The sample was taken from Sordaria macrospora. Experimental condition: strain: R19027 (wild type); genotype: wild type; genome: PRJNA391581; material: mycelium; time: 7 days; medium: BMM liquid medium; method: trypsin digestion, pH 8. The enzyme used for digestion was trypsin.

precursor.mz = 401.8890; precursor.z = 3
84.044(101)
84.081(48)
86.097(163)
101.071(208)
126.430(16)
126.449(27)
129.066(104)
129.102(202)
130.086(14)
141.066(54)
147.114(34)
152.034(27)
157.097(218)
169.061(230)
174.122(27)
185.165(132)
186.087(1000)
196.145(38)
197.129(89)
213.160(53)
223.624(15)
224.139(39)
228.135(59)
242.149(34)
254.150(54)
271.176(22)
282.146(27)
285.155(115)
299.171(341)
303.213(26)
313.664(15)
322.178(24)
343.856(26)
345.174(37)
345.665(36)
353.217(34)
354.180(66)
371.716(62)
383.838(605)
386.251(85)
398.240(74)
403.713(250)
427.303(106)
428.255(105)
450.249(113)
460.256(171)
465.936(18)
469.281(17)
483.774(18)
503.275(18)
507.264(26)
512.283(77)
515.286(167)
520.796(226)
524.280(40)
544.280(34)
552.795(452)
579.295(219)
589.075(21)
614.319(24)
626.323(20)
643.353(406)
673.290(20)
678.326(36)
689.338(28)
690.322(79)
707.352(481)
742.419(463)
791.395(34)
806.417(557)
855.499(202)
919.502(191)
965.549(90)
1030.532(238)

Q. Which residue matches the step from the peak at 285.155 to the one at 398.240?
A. The spacing of 113.085 matches leucine or isoleucine (L/I), whose residue mass is 113.084.

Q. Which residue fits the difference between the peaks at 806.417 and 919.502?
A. The residue matching the gap of 113.085 is leucine or isoleucine (L/I), residue mass 113.084.

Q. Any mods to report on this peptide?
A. Reportable modification: yes; oxidation on M8.

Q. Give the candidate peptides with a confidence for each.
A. VGQIVQEM(ox)RK
Match probability: 99%

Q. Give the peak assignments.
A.
- y1 +K, 147.114
- y2 +R, 303.213
- y3 +M(ox), 450.249
- y4 +E, 579.295
- y5 +Q, 707.352
- y5++, 354.180
- y6 +V, 806.417
- y6++, 403.713
- y7 +I, 919.502
- y7++, 460.256
- y8++ +Q, 524.280
- y9++ +G, 552.795
- b2 +VG, 157.097
- b3 +Q, 285.155
- b4 +I, 398.240
- y1-NH3, 130.086
- y3-CH4SO, 386.251
- y5-CH4SO, 643.353
- y5-H2O, 689.338
- y5-NH3, 690.322
- y5-CH4SO++, 322.178
- y5-H2O++, 345.174
- y5-NH3++, 345.665
- y6-CH4SO, 742.419
- y6-CH4SO++, 371.716
- y7-CH4SO, 855.499
- y7-CH4SO++, 428.255
- y8-NH3, 1030.532
- y8-H2O++, 515.286
- y9-CH4SO++, 520.796
- y9-NH3++, 544.280
- a2, 129.102
- int(IV-CO), 185.165
- int(GQ), 186.087
- int(IV), 213.160
- int(VQ), 228.135
- int(QI), 242.149
- int(GQI), 299.171
- Imm-E-H2O, 84.044
- Imm-K-NH3, 84.081
- Imm-L/I, 86.097
- Imm-Q, 101.071

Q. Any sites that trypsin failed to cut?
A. Missed sites: 1, after R9.

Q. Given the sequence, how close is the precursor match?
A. From the calculated m/z, 401.8887, an error of +0.9 ppm follows.

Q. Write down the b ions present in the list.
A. b2, b3 and b4.